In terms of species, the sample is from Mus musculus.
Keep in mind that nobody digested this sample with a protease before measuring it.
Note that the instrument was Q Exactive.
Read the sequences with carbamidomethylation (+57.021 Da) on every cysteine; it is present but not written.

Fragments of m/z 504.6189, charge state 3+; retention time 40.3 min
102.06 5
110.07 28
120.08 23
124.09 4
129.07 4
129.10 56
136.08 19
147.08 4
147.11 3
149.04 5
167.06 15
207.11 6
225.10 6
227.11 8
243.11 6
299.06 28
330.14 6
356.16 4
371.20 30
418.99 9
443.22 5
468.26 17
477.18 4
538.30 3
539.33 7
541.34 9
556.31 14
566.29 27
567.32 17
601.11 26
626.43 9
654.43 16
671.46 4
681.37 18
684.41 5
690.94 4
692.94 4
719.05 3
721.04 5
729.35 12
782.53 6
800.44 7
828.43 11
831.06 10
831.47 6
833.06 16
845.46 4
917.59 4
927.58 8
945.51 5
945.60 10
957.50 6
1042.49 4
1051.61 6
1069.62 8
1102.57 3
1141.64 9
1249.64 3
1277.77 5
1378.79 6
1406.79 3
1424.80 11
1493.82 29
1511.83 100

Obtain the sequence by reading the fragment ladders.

The precursor sits at m/z 504.6189 with charge 3+, so the neutral mass is 1510.835 Da.

y fragments, read from the C-terminus, starting with one water and one proton (19.018):
y2 243.11: +224.09 = a gap consistent with H + S
y3 330.14: +87.03 = S
y4 443.22: +113.08 = L/I
y5 556.31: +113.09 = L/I
y6 684.41: +128.10 = K
y7 831.47: +147.06 = F
y8 945.51: +114.04 = N
y10 1141.64: +196.13 = a gap consistent with P + V
Mass difference, last y ion to MH+: 370.20 = residues left unassigned

For the b series, read from the N-terminus and start from a proton (1.007):
b? 371.20: +370.19 = residues left unassigned
b? 468.26: +97.06 = P
b? 567.32: +99.06 = V
b? 681.37: +114.05 = N
b? 828.43: +147.06 = F
b? 1069.62: +241.19 = a gap consistent with K + L/I
b? 1406.79: +337.17 = residues left unassigned
Last b ion to whole peptide (MH+, less water): 87.04 = S

b 1406.79 plus y 243.11 differs from the neutral mass plus two protons by 137.05 = H

Combined: [370.19 Da]PVNFKLLSHS. These steps give only the mass of each gap. L is written for L/I.

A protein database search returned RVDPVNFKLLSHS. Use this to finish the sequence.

RVD accounts for the 370.19 gap (calc. 370.196).
Peptide mass: 1510.826 Da (calculated).

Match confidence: high, 90%
Matched peaks: {"immonium H": 110.07, "b2-NH3++": 120.08, "y2-H2O+": 225.10, "y2+": 243.11, "y3+": 330.14, "b3+": 371.20, "y4+": 443.22, "b4+": 468.26, "y5-H2O+": 538.30, "a5+": 539.33, "y5+": 556.31, "b5+": 567.32, "b6+": 681.37, "y6+": 684.41, "a7+": 800.44, "b7+": 828.43, "y7+": 831.47, "y8+": 945.51, "b9-H2O+": 1051.61, "b9+": 1069.62, "y10+": 1141.64, "a12+": 1378.79, "b12+": 1406.79, "prec+": 1511.83}